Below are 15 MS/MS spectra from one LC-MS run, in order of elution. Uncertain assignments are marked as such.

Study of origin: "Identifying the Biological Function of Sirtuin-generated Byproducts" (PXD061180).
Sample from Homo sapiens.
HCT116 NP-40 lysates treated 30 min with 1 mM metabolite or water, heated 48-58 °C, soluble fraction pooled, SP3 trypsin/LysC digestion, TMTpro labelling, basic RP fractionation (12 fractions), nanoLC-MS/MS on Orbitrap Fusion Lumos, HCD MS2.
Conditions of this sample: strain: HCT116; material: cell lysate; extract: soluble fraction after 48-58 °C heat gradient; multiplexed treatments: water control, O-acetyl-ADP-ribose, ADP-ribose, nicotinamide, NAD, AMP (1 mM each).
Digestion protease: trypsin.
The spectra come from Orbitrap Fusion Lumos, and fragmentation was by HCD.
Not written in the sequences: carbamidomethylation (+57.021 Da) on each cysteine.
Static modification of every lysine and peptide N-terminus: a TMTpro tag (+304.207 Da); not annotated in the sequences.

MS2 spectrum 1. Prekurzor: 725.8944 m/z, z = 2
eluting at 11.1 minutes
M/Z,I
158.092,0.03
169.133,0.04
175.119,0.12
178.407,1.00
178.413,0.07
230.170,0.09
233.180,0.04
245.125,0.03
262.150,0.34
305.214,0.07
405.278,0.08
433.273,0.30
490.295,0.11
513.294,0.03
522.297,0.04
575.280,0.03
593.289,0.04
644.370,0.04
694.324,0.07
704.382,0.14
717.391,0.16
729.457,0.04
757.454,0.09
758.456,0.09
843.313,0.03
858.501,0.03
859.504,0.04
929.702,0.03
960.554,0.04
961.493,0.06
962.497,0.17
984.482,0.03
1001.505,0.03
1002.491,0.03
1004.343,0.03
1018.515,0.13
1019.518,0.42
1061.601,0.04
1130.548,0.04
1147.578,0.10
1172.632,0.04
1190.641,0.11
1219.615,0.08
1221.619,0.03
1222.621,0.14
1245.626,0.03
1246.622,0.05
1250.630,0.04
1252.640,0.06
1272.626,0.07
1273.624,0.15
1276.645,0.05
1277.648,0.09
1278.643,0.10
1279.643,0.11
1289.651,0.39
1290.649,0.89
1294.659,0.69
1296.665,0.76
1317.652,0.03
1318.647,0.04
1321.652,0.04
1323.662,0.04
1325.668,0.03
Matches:
1. QGPGLTTTESR	very high
Assignments:
158.09	y1-NH3
175.12	y1
245.13	y2-NH3
262.15	y2
305.21	intact tag
405.28	a1
433.27	b1
490.30	b2
575.28	y5-H2O
593.29	y5
644.37	b4
729.46	a5
757.45	b5
858.50	b6
961.49	y9
1018.52	y10

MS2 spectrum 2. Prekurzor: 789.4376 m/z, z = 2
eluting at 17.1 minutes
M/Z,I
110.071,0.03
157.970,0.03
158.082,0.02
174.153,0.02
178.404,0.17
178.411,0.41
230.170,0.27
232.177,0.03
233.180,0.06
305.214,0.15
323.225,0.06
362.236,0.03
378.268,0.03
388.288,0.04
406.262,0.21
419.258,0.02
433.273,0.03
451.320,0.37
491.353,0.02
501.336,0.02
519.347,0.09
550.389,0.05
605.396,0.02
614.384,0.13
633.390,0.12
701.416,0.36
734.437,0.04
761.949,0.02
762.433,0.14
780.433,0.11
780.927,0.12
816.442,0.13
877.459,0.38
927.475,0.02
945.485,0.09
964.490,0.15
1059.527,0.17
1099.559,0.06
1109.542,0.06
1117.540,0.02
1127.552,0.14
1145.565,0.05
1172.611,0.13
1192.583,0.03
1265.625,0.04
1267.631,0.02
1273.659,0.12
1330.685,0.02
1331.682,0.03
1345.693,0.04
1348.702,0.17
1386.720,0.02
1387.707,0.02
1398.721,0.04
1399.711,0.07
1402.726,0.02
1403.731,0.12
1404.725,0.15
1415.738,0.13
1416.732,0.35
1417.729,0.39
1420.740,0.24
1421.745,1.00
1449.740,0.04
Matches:
1. TLNEDSYK	very high
Assignments:
305.21	intact tag
378.27	a1
406.26	b1
451.32	y1
491.35	a2
501.34	b2-H2O
519.35	b2
605.40	a3
614.38	y2
633.39	b3
701.42	y3
734.44	a4
762.43	b4
780.43	precursor-H2O++
780.93	precursor-NH3++
816.44	y4
877.46	b5
927.48	y5-H2O
945.49	y5
964.49	b6
1059.53	y6
1099.56	a7
1109.54	b7-H2O
1127.55	b7
1172.61	y7

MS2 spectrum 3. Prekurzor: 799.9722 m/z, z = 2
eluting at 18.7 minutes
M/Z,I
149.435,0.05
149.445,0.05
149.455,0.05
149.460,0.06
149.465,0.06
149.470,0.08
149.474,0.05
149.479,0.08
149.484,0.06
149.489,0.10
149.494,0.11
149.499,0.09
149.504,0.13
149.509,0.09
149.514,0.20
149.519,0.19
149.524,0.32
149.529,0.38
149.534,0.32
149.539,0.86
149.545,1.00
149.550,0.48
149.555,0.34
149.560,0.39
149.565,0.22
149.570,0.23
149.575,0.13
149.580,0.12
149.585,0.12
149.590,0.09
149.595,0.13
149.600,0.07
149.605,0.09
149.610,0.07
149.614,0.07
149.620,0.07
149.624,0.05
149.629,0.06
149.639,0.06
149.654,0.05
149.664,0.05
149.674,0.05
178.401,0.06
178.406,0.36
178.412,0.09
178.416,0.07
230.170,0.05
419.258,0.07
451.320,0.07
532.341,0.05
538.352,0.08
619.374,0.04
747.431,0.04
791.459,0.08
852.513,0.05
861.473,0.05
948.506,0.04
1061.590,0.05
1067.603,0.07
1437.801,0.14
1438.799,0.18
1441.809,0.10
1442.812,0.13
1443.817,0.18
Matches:
1. NLSQNSLSK	high
Assignments:
419.26	b1
451.32	y1
532.34	b2
538.35	y2
619.37	b3
747.43	b4
791.46	precursor-NH3++
852.51	y5
861.47	b5
948.51	b6
1061.59	b7
1067.60	y7

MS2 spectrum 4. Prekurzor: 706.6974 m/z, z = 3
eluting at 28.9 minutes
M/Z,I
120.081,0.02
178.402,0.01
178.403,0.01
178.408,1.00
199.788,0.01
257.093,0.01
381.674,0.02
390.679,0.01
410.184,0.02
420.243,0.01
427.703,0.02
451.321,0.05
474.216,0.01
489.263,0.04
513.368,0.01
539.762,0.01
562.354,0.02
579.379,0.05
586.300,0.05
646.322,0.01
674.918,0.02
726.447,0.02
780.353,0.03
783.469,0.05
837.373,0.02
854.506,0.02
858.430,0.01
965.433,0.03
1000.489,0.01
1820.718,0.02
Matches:
1. DCP[+15.9949]SGQLDAAGFQK	moderate
Assignments:
120.08	immonium F
420.24	b1
451.32	y1
562.35	y2-NH3
579.38	y2
726.45	y3
780.35	b4
783.47	y4
837.37	b5
854.51	y5
965.43	b6

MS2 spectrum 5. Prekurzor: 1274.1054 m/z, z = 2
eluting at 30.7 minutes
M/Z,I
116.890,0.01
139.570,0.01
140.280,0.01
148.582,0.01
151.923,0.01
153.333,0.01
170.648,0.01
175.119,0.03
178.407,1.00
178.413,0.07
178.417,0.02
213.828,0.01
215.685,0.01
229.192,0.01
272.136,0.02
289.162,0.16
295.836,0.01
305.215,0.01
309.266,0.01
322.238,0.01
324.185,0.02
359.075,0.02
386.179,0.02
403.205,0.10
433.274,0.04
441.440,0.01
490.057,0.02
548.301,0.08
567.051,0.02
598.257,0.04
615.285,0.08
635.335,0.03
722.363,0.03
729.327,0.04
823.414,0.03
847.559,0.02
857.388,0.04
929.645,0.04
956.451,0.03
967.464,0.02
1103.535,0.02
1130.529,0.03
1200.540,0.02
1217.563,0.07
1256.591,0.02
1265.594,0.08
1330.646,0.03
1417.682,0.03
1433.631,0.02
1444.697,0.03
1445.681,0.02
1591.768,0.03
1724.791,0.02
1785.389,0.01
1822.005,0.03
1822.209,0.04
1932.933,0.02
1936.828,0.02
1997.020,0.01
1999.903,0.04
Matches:
1. QDSSTGSYSINFVQNPN[+0.9840]NNR	high
2. QDSSTGSYSINFVQNPNN[+0.9840]NR	very low
Assignments for the first candidate:
175.12	y1
272.14	y2-NH3
289.16	y2
305.22	intact tag
386.18	y3-NH3
403.21	y3
433.27	b1
548.30	b2
598.26	y5-NH3
615.29	y5
635.34	b3
722.36	b4
729.33	y6
823.41	b5
857.39	y7
956.45	y8
967.46	b7
1130.53	b8
1200.54	b9-NH3
1217.56	b9
1265.59	precursor-NH3++
1330.65	b10
1417.68	y12
1444.70	b11
1591.77	b12
1724.79	y15
1932.93	b15
1999.90	y18

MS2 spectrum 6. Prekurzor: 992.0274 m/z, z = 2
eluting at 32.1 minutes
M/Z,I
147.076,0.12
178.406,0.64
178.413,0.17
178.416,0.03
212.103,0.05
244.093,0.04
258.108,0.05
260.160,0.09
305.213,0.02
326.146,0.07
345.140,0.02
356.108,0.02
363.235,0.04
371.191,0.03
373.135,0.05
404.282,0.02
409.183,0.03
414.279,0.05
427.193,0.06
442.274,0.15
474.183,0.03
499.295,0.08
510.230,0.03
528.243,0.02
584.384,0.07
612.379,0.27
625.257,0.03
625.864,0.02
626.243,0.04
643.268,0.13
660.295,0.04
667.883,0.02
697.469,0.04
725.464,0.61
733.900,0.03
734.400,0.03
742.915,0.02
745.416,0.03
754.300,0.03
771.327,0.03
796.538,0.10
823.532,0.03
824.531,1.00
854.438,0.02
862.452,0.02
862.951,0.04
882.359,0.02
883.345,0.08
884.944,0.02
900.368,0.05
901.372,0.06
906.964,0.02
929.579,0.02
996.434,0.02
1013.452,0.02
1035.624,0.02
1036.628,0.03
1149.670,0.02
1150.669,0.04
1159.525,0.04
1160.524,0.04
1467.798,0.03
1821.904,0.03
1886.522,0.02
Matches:
1. HGLLVPNNTTDQELQ	very high
Assignments:
147.08	y1
212.10	int(PN)
244.09	int(DQ)
258.11	int(QE)
260.16	y2
305.21	intact tag
326.15	int(PNN)
345.14	int(TDQ)
371.19	y3-H2O
373.14	int(DQE)
414.28	a1
427.19	int(PNNT)
442.27	b1
474.18	int(TDQE)
499.30	b2
528.24	int(PNNTT)
584.38	a3
612.38	b3
625.86	b9++
643.27	int(PNNTTD)
697.47	a4
725.46	b4
733.90	b11++
734.40	b11++ M+1
796.54	a5
824.53	b5
862.45	b13++
862.95	b13++ M+1
1035.62	b7
1149.67	b8
1159.53	y10
1160.52	y10 M+1

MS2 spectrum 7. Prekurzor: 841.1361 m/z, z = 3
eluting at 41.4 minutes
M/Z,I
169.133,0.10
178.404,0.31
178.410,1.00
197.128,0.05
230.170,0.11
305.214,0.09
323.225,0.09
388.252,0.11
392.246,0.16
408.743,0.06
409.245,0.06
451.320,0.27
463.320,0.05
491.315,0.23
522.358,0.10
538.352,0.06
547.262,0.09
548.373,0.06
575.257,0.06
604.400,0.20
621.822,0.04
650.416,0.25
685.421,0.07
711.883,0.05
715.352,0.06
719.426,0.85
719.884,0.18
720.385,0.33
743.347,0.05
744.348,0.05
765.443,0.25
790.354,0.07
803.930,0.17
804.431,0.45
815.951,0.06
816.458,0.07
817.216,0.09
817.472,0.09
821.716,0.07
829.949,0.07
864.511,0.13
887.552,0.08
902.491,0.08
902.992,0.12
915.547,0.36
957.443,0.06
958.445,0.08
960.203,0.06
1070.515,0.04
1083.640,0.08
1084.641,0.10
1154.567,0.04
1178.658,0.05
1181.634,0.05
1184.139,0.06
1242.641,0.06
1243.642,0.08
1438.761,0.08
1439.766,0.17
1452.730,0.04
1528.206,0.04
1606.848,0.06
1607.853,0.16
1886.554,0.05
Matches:
1. SVIDPVPAPVGD[-18.0106]SHVDGAAK	low
2. SVIDPVPAPVGDS[-18.0106]HVDGAAK	low
Assignments for the first candidate:
169.13	int(PV-CO)
197.13	int(PV)
305.21	intact tag
392.25	b1
451.32	y1
463.32	a2
491.32	b2
522.36	y2
575.26	int(PVGD[-18.0106]SH)
604.40	b3
621.82	y10++
650.42	y4
719.43	b4
719.88	y12++
765.44	y5
803.93	y14++
864.51	y6
887.55	a6
915.55	b6
1083.64	b8
1084.64	b8 M+1
1242.64	y10
1243.64	y10 M+1
1438.76	y12
1606.85	y14

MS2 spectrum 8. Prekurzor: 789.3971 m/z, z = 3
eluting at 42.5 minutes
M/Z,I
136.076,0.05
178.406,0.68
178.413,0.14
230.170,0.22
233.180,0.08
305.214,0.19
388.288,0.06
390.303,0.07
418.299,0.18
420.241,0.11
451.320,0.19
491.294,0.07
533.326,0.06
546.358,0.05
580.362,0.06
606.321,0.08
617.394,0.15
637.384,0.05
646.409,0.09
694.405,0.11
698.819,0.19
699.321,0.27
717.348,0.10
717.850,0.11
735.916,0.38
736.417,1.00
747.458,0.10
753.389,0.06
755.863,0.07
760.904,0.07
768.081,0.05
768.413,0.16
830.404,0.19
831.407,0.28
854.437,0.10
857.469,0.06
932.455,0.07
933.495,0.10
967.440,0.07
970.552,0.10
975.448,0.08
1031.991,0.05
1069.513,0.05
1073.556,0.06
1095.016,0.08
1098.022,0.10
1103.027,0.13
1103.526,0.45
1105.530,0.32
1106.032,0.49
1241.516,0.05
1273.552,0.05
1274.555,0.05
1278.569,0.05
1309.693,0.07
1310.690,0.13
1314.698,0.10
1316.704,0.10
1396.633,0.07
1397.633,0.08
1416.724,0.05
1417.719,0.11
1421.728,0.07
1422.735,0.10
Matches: not identified

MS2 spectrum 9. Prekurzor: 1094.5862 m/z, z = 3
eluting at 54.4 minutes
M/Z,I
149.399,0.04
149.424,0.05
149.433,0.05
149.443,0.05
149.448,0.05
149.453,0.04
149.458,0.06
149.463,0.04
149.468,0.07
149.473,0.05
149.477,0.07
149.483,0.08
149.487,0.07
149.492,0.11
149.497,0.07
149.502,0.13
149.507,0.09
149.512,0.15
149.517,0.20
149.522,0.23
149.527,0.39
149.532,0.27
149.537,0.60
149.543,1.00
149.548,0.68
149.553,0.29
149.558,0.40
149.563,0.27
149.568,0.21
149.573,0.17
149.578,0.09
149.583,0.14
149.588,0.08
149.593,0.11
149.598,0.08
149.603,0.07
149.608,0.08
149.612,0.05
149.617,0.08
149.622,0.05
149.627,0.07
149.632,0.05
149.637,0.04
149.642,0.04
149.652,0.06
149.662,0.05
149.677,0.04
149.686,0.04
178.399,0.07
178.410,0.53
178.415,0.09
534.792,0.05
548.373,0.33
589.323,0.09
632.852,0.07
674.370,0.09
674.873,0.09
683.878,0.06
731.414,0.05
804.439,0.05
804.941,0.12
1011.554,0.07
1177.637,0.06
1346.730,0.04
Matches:
1. VHIQNDGPVTIELESPAPGTATSDPK	low
Assignments:
534.79	b7++
548.37	y2
589.32	y9++
632.85	b9++
674.37	b10-H2O++
674.87	b10-H2O++ M+1
804.44	b12++
1011.55	b6
1177.64	y9

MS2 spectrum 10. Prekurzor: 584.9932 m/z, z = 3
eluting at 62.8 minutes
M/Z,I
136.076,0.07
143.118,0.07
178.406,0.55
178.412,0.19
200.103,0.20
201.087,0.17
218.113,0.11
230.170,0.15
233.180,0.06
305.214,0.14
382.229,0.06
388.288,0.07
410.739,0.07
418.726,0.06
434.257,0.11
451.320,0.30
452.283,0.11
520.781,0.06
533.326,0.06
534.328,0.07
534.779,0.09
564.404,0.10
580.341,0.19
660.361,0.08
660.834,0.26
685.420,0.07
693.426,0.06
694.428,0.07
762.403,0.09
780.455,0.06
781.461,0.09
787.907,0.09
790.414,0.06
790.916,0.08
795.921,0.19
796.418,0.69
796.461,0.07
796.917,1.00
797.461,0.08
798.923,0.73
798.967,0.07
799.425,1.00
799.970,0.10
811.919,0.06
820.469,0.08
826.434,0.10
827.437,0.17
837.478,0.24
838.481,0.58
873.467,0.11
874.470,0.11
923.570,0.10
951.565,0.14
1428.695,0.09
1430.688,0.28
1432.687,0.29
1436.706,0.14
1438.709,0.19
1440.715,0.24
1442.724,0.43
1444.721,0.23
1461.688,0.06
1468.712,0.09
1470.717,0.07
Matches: none found

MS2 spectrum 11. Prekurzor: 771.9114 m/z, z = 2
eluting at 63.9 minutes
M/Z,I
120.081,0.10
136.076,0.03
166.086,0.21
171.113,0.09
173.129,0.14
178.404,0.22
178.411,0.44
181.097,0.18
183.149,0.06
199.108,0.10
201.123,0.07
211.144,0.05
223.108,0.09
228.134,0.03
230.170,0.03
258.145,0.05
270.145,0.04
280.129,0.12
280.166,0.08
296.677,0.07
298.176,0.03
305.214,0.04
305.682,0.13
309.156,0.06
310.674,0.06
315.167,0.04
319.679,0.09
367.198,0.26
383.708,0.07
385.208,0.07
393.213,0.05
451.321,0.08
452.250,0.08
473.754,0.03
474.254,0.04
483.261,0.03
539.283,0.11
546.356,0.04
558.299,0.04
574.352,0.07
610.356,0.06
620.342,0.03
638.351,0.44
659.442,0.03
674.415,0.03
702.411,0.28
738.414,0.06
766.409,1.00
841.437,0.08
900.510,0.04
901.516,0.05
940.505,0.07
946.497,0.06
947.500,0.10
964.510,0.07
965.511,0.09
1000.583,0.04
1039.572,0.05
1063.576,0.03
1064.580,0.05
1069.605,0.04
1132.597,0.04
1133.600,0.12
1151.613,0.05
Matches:
1. M[+15.9949]SVQPTVSLGGF	very high
Assignments:
120.08	immonium F
166.09	y1
171.11	int(LG)
173.13	int(TV-CO)
181.10	int(PT-H2O)
199.11	int(PT)
201.12	int(TV)
223.11	y2
228.13	int(VQ)
258.15	int(SLG)
280.13	y3
280.17	int(PTV-H2O)
298.18	int(PTV)
305.21	intact tag
315.17	int(SVQ)
385.21	int(PTVS)
393.21	y4
452.25	b1
539.28	b2
574.35	b3-CH4SO
610.36	a3
620.34	b3-H2O
638.35	b3
702.41	b4-CH4SO
738.41	a4
766.41	b4
900.51	b6-CH4SO
946.50	b6-H2O
964.51	b6
1063.58	b7
1132.60	b8-H2O

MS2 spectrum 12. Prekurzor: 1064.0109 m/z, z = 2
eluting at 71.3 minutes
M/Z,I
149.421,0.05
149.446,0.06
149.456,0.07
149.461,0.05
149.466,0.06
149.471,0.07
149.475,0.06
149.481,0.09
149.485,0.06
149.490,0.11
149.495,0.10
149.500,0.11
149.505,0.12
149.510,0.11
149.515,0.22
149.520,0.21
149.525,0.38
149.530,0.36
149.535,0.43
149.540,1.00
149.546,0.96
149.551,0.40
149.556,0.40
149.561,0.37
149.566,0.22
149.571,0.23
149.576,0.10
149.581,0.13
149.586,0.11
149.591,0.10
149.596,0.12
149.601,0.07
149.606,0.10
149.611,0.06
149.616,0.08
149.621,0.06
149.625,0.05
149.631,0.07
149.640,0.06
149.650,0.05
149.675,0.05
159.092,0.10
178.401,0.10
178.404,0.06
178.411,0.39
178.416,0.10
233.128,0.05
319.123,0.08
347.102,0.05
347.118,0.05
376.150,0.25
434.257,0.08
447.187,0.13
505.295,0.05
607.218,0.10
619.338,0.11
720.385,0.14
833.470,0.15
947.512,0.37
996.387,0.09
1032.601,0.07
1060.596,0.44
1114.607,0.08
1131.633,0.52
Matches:
1. EANTLNLAPYDACWNA	very high
Assignments:
159.09	immonium W
434.26	b1
505.30	b2
619.34	b3
720.39	b4
833.47	b5
947.51	b6
996.39	y8
1032.60	a7
1060.60	b7
1114.61	b8-NH3
1131.63	b8

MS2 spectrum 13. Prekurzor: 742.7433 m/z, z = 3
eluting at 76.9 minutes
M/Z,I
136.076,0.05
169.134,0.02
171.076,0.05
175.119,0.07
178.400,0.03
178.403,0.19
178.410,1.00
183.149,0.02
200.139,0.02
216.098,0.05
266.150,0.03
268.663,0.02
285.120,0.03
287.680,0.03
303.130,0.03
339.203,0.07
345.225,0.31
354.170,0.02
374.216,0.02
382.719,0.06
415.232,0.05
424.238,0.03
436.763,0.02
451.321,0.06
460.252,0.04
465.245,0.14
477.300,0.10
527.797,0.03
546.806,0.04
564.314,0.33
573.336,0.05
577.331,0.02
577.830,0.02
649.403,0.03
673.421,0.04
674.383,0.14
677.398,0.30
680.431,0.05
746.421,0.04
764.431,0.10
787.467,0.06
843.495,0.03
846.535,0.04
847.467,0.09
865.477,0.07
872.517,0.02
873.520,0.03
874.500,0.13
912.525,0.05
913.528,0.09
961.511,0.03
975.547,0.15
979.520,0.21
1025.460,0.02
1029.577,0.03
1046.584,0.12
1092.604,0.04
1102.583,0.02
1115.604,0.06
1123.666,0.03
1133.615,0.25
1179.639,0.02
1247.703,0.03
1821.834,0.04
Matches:
1. CVISTNISATSLTIDGIR via the M+1 peak	very high
Assignments:
175.12	y1
216.10	int(TN)
285.12	int(STN-H2O)
303.13	int(STN)
345.23	y3
460.25	y4
465.25	b1
564.31	b2
573.34	y5
649.40	a3
674.38	y6
677.40	b3
746.42	b4-H2O
764.43	b4
787.47	y7
847.47	b5-H2O
865.48	b5
874.50	y8
961.51	b6-H2O
975.55	y9
979.52	b6
1046.58	y10
1092.60	b7
1115.60	y11-H2O
1133.62	y11
1179.64	b8

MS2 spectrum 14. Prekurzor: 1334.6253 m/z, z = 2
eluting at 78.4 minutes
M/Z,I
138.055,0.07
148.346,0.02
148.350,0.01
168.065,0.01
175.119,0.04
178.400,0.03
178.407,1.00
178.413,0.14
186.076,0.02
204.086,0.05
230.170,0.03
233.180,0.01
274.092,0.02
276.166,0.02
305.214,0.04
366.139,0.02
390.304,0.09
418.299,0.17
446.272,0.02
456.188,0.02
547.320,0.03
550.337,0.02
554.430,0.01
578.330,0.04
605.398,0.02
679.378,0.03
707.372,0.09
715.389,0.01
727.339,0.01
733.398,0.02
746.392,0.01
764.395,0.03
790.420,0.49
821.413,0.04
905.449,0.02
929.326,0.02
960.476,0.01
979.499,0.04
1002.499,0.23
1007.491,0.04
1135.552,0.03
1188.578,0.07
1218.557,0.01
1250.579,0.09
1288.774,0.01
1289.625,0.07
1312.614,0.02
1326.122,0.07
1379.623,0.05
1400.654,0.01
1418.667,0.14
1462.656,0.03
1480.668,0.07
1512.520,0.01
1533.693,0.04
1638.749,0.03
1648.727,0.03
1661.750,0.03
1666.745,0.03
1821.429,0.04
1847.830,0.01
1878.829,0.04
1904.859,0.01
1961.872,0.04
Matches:
1. ICEGGWQDETWPDGWTAVTR	very high
Assignments:
175.12	y1
276.17	y2
305.21	intact tag
390.30	a1
418.30	b1
446.27	y4
456.19	int(WPDG)
547.32	y5
550.34	a2
578.33	b2
679.38	a3
707.37	b3
715.39	y6-H2O
733.40	y6
764.40	b4
790.42	y7
821.41	b5
905.45	y8
979.50	a6
1002.50	y9
1007.49	b6
1135.55	b7
1188.58	y10
1250.58	b8
1289.63	y11
1326.12	precursor-NH3++
1379.62	b9
1400.65	y12-H2O
1418.67	y12
1462.66	b10-H2O
1480.67	b10
1533.69	y13
1638.75	a11
1648.73	b11-H2O
1661.75	y14
1666.75	b11
1847.83	y15
1878.83	b13
1904.86	y16
1961.87	y17

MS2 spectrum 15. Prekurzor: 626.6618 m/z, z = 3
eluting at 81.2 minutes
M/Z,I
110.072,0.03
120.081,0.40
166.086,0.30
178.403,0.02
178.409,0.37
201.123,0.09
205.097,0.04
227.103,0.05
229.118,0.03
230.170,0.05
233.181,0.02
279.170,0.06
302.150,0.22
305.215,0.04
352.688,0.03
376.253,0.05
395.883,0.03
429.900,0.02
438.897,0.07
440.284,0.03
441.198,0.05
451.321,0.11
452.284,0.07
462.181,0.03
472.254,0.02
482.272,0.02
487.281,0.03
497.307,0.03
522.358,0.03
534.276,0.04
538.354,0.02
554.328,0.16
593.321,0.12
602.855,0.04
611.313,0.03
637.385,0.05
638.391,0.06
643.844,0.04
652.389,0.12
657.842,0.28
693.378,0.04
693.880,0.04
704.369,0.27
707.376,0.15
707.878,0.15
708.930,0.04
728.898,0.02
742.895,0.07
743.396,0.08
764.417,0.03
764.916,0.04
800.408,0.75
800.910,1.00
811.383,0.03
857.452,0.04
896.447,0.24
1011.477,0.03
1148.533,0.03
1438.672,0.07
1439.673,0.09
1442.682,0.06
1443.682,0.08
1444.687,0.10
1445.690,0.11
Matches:
1. FHDLRPDEVADLF	very high
Assignments:
110.07	immonium H
120.08	immonium F
166.09	y1
279.17	y2
305.22	intact tag
352.69	b3++
441.20	int(PDEV)
452.28	b1
482.27	int(DLRP)
487.28	b5++
593.32	b7++
657.84	b8++
704.37	b3
707.38	b9++
707.88	b9++ M+1
742.90	b10++
743.40	b10++ M+1
800.41	b11++
800.91	b11++ M+1